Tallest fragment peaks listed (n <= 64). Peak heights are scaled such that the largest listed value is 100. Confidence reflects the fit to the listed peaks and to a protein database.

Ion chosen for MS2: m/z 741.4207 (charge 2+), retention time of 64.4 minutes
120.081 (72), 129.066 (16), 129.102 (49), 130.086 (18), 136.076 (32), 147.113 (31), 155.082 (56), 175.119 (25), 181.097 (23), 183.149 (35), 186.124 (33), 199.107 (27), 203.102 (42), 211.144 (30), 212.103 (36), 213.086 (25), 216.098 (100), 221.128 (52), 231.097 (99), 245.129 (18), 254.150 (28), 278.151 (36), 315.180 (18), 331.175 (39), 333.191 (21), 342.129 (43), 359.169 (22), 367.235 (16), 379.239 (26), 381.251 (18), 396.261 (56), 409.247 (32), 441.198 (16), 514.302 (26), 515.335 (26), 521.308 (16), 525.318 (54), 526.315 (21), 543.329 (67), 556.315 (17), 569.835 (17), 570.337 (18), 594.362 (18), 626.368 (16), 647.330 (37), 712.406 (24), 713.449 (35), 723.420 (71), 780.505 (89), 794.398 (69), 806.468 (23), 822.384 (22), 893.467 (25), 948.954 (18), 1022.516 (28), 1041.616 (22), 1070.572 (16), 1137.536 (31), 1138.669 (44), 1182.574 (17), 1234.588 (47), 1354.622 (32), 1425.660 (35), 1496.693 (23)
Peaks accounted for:
immonium F 120.081
y1-H2O 129.102
y1-NH3 130.086
y1 147.113
a2 203.102
internal PGG 212.103
b2-H2O 213.086
b2 231.097
internal PGGF 359.169
y10++ 521.308
y11++ 569.835
y11++ 13C 570.337
y12++ 626.368
y7 780.505
y10 1041.616
y11 1138.669
Possible peptides: {"TEIPGGFPPNIVLK": "90%"}
Modifications: none; Molecular formula: C70H112N16O19; Theoretical neutral mass: 1480.8290 Da; Mass error: -1.4 ppm; Matched intensity: 28%; Precursor neutral mass: 1480.827 Da

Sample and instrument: Recorded for this sample: organism: Metallosphaera javensis; material: whole cells; treatment: none (host monoculture). The enzyme used for digestion was trypsin. Note that the data were acquired on Orbitrap Exploris 480 with HCD fragmentation.